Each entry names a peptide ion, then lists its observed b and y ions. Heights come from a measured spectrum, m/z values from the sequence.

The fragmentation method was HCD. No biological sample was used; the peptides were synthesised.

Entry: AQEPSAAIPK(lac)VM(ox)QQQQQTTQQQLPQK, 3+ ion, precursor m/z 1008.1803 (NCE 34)
147.113 | 0.17 <y1>
200.103 | 0.17 <b2>
275.171 | 0.04 <y2>
329.146 | 0.12 <b3>
372.224 | 1.00 <y3>
485.308 | 0.17 <y4>
584.267 | 0.04 <b6>
613.367 | 0.07 <y5>
655.305 | 0.17 <b7>
741.425 | 0.12 <y6>
768.389 | 0.22 <b8>
970.532 | 0.10 <y8>
1071.579 | 0.14 <y9>
1128.076 | 0.09 <y18 2+>
1199.638 | 0.07 <y10>
1327.696 | 0.08 <y11>
1438.714 | 0.06 <b25 2+>
1439.720 | 0.05 <b13>
1455.755 | 0.06 <y12>

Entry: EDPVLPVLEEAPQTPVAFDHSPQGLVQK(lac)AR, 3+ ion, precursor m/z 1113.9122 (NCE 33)
175.119 | 0.35 <y1>
245.077 | 0.28 <b2>
246.156 | 0.10 <y2>
342.130 | 0.49 <b3>
441.198 | 0.51 <b4>
554.282 | 0.59 <b5>
574.331 | 0.14 <y4>
843.505 | 0.16 <y7>
911.484 | 0.42 <y16 2+>
962.008 | 0.09 <y17 2+>
1068.616 | 0.81 <y9>
1074.563 | 1.00 <y19 2+>
1110.082 | 0.27 <y20 2+>
1155.648 | 0.39 <y10>
1174.603 | 0.15 <y21 2+>
1239.125 | 0.15 <y22 2+>
1292.707 | 0.53 <y11>
1295.667 | 0.20 <y23 2+>
1393.727 | 0.42 <y25 2+>
1407.734 | 0.17 <y12>
1554.802 | 0.12 <y13>
1625.839 | 0.12 <y14>
1821.961 | 0.29 <y16>

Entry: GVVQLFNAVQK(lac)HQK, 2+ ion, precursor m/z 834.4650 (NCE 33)
147.113 | 0.11 <y1>
157.097 | 0.25 <b2>
256.166 | 0.34 <b3>
275.171 | 0.10 <y2>
384.224 | 0.17 <b4>
412.230 | 0.48 <y3>
497.308 | 0.15 <b5>
586.315 | 0.07 <y9 2+>
612.346 | 0.31 <y4>
642.857 | 0.07 <y10 2+>
706.886 | 0.08 <y11 2+>
740.405 | 0.32 <y5>
756.420 | 0.06 <y12 2+>
829.457 | 0.05 <b8>
839.473 | 0.32 <y6>
910.510 | 0.39 <y7>
1024.553 | 0.68 <y8>
1171.622 | 1.00 <y9>
1284.706 | 0.55 <y10>
1412.765 | 0.15 <y11>

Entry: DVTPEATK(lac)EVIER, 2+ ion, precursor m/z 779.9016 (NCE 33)
175.119 | 0.16 <y1>
215.103 | 0.41 <b2>
304.162 | 0.10 <y2>
316.150 | 0.13 <b3>
417.246 | 0.14 <y3>
473.764 | 0.03 <y7 2+>
509.282 | 0.01 <y8 2+>
516.314 | 0.12 <y4>
622.330 | 0.65 <y10 2+>
645.357 | 0.21 <y5>
672.854 | 0.09 <y11 2+>
845.473 | 0.21 <y6>
946.520 | 0.40 <y7>
1017.557 | 0.63 <y8>
1146.600 | 0.32 <y9>
1243.653 | 1.00 <y10>
1344.701 | 0.07 <y11>

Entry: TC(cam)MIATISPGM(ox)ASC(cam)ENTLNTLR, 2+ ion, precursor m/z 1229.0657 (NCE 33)
175.119 | 1.00 <y1>
389.251 | 0.39 <y3>
503.294 | 0.56 <y4>
616.378 | 0.42 <y5>
717.425 | 0.28 <y6>
831.468 | 0.79 <y7>
960.511 | 0.40 <y8>

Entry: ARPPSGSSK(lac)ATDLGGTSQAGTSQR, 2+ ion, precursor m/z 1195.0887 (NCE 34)
175.119 | 0.20 <y1>
228.146 | 0.28 <b2>
935.454 | 0.10 <y9>
1081.520 | 0.74 <y22 2+>
1162.581 | 1.00 <y12>
1227.596 | 0.94 <b12>
1340.680 | 0.11 <b13>
1880.894 | 0.11 <y19>

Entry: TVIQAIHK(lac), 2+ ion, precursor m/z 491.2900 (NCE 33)
110.071 | 0.21 <Imm-H>
201.123 | 0.58 <b2>
314.207 | 0.05 <b3>
334.690 | 0.05 <y5 2+>
391.232 | 0.04 <y6 2+>
442.266 | 0.09 <b4>
513.303 | 0.21 <b5>
626.387 | 0.09 <b6>
668.373 | 1.00 <y5>
763.446 | 0.03 <b7>
781.457 | 0.55 <y6>

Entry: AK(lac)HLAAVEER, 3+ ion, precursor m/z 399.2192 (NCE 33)
175.119 | 0.73 <y1>
205.113 | 0.04 <b3 2+>
261.655 | 0.04 <b4 2+>
266.640 | 0.02 <y4 2+>
272.160 | 0.06 <b2>
297.174 | 0.06 <b5 2+>
304.162 | 0.60 <y2>
332.692 | 0.01 <b6 2+>
409.219 | 1.00 <b3>
433.204 | 0.79 <y3>
462.749 | 0.03 <y8 2+>
522.303 | 0.28 <b4>
532.273 | 0.42 <y4>
562.807 | 0.01 <y9 2+>
593.341 | 0.30 <b5>
603.310 | 0.48 <y5>
664.378 | 0.16 <b6>
674.347 | 0.26 <y6>
763.446 | 0.01 <b7>
787.431 | 0.15 <y7>
924.490 | 0.01 <y8>